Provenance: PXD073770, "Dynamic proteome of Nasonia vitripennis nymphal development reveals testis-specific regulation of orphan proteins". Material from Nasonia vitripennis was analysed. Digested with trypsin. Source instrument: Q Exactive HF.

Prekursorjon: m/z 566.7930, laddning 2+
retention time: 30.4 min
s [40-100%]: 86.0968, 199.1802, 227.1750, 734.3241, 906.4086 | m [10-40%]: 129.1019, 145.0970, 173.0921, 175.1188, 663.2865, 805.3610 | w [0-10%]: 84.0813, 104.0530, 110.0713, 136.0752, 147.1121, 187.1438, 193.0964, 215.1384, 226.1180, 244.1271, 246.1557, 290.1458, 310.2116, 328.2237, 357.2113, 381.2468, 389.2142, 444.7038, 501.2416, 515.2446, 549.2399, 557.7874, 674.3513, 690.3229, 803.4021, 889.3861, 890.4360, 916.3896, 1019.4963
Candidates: {"ILTAANC[Carbamidomethyl]VDR": 0.99}
Intensity explained: 88% | Bonds covered: 9 of 9 | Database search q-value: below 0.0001 | Source protein: Peptidase S1 domain-containing protein (100114610, A0A7M7IQW6) | Taxon: Nasonia vitripennis | Observed mass: 1131.571 Da
Explained peaks: {"86.0968": "L/I immonium", "145.0970": "int(TA-CO)", "173.0921": "int(TA)", "175.1188": "y1", "187.1438": "int(LT-CO)", "199.1802": "a2", "215.1384": "int(LT)", "226.1180": "int(TAA-H2O)", "227.1750": "b2", "244.1271": "int(TAA)", "290.1458": "y2", "310.2116": "b3-H2O", "328.2237": "b3", "357.2113": "int(LTAA)", "381.2468": "b4-H2O", "389.2142": "y3", "444.7038": "y8-H2O(2+)", "501.2416": "y9-H2O(2+)", "549.2399": "y4", "557.7874": "precursor-H2O(2+)", "663.2865": "y5", "734.3241": "y6", "805.3610": "y7", "889.3861": "y8-NH3", "906.4086": "y8", "1019.4963": "y9"}